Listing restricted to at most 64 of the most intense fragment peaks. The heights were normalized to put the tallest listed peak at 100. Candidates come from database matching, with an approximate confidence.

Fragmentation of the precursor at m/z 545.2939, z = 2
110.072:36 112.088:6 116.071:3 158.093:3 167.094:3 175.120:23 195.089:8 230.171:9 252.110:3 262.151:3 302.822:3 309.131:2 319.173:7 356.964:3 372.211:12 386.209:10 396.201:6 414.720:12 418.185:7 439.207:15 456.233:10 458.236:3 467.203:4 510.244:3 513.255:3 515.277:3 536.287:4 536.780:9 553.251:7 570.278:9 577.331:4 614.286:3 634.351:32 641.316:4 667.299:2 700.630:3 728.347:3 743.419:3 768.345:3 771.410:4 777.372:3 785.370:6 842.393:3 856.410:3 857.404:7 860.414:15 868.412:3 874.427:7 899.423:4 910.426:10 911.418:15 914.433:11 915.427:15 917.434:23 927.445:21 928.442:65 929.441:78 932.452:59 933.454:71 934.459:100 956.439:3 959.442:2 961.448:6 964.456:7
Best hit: (+304.21)-GSAGGHGSR, confident
Modifications: a TMTpro tag on the N-terminus
Elemental formula: C37[13C]7H73N15[15N]2O15
Calculated mass: 1088.5648 Da
Precursor mass error: +7.8 ppm
Intensity explained: 26%
Backbone bonds with an ion: 8 of 8
Measured neutral mass: 1088.573 Da
Order not shown by the fragments: none
What each peak is: immonium H at 110.072 | b_5 at 634.351 | y_1 at 175.120 | y_4-NH3 at 439.207 | b_7++ at 414.720 | b_6++ at 386.209 | y_4 at 456.233 | p-NH3++ at 536.780 | y_6 at 570.278 | y_3 at 319.173 | y_6-NH3 at 553.251 | immonium R-NH3 at 112.088 | p-H2O++ at 536.287 | b_6 at 771.410 | b_4 at 577.331 | y_7 at 641.316 | b_8++ at 458.236 | a_6 at 743.419 | y_8 at 728.347 | y_1-NH3 at 158.093 | y_5 at 513.255 | internal-GGH at 252.110 | y_2 at 262.151 | internal-GGHG at 309.131

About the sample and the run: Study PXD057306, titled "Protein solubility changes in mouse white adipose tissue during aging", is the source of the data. The biological source of the sample is Mus musculus. Sample details: run type: fraction series; material: white adipose tissue; fraction: basic pH reverse phase fraction 12. The protease used was trypsin. For these measurements the instrument was Q Exactive HF and fragmentation was done by HCD.